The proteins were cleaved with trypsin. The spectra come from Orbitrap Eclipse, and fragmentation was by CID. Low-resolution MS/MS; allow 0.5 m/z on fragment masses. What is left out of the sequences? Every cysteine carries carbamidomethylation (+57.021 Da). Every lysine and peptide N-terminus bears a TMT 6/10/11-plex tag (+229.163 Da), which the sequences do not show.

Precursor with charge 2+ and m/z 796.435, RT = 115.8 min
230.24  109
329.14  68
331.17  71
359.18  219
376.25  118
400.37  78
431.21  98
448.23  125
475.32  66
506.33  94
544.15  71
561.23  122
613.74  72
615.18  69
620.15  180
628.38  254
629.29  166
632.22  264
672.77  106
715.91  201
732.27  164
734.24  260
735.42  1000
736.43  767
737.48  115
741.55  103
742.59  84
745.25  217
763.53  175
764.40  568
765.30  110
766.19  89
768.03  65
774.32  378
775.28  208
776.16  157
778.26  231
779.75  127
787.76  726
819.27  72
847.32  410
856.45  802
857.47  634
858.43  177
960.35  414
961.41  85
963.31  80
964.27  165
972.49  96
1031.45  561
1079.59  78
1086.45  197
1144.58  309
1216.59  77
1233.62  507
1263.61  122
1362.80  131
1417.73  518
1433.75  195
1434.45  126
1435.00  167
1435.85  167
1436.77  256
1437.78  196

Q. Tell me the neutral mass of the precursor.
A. Using (m/z − 1.00728) × 2, the mass is 1590.855 Da.

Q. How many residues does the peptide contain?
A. 12 amino acid residues.

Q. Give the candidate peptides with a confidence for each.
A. EFNNLLALGTDR
Probability: 0.99

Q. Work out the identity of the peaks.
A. a1+ 331.17; b1+ 359.18; y4+ 448.23; y5-NH3+ 544.15; y5+ 561.23; y6-NH3+ 615.18; b3+ 620.15; y6+ 632.22; b4+ 734.24; y7+ 745.25; prec-H2O++ 787.76; a5+ 819.27; b5+ 847.32; y8+ 858.43; b6+ 960.35; b6+ isotope 961.41; y9+ 972.49; b7+ 1031.45; y10+ 1086.45; b8+ 1144.58; y11-NH3+ 1216.59; y11+ 1233.62; b11+ 1417.73